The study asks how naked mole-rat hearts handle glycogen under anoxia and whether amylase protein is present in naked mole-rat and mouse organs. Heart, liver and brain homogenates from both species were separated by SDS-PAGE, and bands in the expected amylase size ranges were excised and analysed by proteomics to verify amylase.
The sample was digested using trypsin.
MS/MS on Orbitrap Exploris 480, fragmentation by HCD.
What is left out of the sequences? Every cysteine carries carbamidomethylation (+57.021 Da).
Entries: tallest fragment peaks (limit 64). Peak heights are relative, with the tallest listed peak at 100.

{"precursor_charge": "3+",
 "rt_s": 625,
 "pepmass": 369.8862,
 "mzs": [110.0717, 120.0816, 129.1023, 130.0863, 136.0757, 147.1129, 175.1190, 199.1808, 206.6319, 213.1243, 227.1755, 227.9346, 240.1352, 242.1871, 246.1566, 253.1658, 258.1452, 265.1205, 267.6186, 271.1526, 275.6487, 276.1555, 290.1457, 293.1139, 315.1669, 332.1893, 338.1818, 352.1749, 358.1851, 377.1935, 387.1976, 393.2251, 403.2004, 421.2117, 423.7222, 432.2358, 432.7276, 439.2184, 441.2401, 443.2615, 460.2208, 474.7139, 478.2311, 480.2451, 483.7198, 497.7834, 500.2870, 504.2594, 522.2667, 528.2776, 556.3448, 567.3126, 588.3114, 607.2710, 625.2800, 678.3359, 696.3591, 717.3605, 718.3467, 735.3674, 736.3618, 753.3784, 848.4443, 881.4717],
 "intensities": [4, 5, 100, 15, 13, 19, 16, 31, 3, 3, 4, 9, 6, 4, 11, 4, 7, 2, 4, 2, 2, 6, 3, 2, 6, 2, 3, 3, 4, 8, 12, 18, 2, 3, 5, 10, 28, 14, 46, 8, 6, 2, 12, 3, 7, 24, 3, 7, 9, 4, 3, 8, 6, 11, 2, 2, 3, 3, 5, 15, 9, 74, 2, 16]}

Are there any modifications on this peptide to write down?
No, nothing to report.

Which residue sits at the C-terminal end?
That is lysine (K).

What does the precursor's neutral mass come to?
1106.637 Da, which is the difference m/z − 1.00728 multiplied by 3.

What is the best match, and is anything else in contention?
LIKGEKYEK - 99%

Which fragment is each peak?
ion	m/z
y(1)-H2O	129.1023
y(1)-NH3	130.0863
imm(Y)	136.0757
y(1)	147.1129
a(2)	199.1808
b(2)	227.1755
internal IK	242.1871
y(2)-H2O	258.1452
internal YE-CO	265.1205
y(4)-NH3++	275.6487
y(2)	276.1555
internal YE	293.1139
internal KGE	315.1669
y(8)+++	332.1893
y(6)++	377.1935
y(3)-H2O	421.2117
y(7)-H2O++	432.2358
y(7)-NH3++	432.7276
y(3)	439.2184
y(7)++	441.2401
internal KGEK	443.2615
internal GEKY	478.2311
y(8)++	497.7834
y(4)	567.3126
y(5)	696.3591
y(6)-H2O	735.3674
y(6)	753.3784
y(7)	881.4717